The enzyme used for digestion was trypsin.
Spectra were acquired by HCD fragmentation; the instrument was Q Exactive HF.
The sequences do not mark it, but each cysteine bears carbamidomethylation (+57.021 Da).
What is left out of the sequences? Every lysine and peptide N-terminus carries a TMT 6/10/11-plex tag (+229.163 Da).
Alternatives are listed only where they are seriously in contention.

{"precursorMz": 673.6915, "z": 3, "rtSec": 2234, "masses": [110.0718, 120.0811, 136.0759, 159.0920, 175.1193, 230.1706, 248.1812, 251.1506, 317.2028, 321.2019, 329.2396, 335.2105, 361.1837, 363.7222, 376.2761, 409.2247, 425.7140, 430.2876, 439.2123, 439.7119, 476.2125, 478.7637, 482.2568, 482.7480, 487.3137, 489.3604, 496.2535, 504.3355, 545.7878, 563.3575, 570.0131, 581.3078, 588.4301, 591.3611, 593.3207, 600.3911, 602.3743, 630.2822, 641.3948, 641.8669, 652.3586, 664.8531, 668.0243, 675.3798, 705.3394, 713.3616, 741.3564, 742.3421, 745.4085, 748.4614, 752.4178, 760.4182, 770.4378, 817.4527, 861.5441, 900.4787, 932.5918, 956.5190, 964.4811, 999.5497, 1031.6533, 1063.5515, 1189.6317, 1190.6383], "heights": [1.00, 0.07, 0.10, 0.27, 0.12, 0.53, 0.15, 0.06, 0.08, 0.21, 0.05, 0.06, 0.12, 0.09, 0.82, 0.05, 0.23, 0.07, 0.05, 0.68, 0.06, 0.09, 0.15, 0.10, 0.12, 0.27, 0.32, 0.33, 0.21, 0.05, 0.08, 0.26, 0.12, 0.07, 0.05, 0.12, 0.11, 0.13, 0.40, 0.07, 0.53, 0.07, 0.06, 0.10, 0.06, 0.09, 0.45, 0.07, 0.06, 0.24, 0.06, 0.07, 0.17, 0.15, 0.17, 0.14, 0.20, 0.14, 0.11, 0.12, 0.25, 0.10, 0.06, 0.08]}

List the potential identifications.
- SLGLCGM(ox)VWEHQK (confidence 0.99)

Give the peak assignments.
mz,ion
110.07,H immonium
159.09,W immonium
230.17,tag ion
317.20,b1
321.20,y3^2
376.28,y1
430.29,b2
478.76,y5^2
487.31,b3
504.34,y2
600.39,b4
641.39,y3
652.36,precursor-CH4SO^3
760.42,b5
770.44,y4
817.45,b6
900.48,b7-CH4SO
956.52,y5
964.48,b7
999.55,b8-CH4SO
1063.55,b8

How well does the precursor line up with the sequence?
By calculation the m/z is 673.6901, which means an error of +2.1 ppm.